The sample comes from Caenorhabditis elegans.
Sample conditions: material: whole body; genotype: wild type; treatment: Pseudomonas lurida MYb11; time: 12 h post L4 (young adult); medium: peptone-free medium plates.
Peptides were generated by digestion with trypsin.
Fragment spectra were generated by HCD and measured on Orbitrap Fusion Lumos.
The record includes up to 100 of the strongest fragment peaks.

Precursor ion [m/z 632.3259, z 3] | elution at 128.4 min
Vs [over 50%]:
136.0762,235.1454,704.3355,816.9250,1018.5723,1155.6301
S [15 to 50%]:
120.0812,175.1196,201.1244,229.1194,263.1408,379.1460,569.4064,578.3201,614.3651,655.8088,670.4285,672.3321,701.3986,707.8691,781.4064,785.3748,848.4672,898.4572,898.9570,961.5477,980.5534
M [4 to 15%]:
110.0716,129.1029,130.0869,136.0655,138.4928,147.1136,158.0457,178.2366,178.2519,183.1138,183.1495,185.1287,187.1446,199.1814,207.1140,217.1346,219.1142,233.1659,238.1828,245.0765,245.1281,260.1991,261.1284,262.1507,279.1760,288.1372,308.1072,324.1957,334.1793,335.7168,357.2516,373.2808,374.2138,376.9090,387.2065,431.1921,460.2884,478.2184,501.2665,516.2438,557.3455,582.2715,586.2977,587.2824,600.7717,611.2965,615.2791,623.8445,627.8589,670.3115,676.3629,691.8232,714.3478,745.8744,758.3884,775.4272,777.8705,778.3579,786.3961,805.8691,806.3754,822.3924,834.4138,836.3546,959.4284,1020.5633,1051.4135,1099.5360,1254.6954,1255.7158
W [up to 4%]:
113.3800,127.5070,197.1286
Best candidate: VYAFC(cam)VHGIFSGPALTR
Match confidence: 0.99
Mods: carbamidomethylation on C5 | Formula: C88H131N23O22S | Intensity explained: 55% | Observed mass: 1893.956 Da | Stretches of unproven order: A14-T16
Peak identities:
110.0716 → Imm-H
120.0812 → Imm-F
136.0762 → Imm-Y
175.1196 → y1
185.1287 → AL internal
219.1142 → AF internal
235.1454 → a2
245.1281 → b2-H2O
263.1408 → b2
279.1760 → y5++
308.1072 → FC(cam) internal
334.1793 → b3
379.1460 → AFC(cam) internal
460.2884 → y4
478.2184 → AFC(cam)V internal
557.3455 → y5
578.3201 → y11++
614.3651 → y6
627.8589 → y12++
701.3986 → y7
707.8691 → y13++
781.4064 → y14++
816.9250 → y15++
848.4672 → y8
898.4572 → y16++
898.9570 → y16++ 13C
961.5477 → y9
1018.5723 → y10
1155.6301 → y11
1254.6954 → y12